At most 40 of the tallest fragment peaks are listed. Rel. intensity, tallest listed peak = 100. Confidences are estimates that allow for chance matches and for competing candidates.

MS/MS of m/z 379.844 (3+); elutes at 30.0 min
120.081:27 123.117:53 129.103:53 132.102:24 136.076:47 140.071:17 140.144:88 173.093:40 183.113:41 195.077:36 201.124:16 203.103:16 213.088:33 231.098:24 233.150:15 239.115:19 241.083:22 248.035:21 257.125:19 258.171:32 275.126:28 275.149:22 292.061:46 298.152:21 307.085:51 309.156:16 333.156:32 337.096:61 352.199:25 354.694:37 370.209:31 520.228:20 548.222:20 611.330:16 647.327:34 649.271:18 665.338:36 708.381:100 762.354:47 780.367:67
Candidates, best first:
1. EEVDGTHHTL [0.99]
Chemical formula: C47H72N14O19; Calculated monoisotopic mass: 1136.5098 Da; Bonds covered: 5 of 9; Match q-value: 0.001; Stretches of unproven order: E1-V3, G5-H7
Fragment annotation:
* 132.102 = y1
* 233.150 = y2
* 370.209 = y3
* 665.338 = y6
* 780.367 = y7
* 352.199 = y3-H2O
* 647.327 = y6-H2O
* 762.354 = y7-H2O
* 241.083 = b2-H2O
* 231.098 = a2

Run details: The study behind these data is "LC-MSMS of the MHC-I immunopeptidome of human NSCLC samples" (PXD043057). Sample species: Homo sapiens. The sample: material: lung tumor tissue; clinical group: non-small cell lung carcinoma; extract: MHC class I immunoprecipitation (W6/32), eluted peptides. Enzyme: none (no digestion step). Which instrument? orbitrap.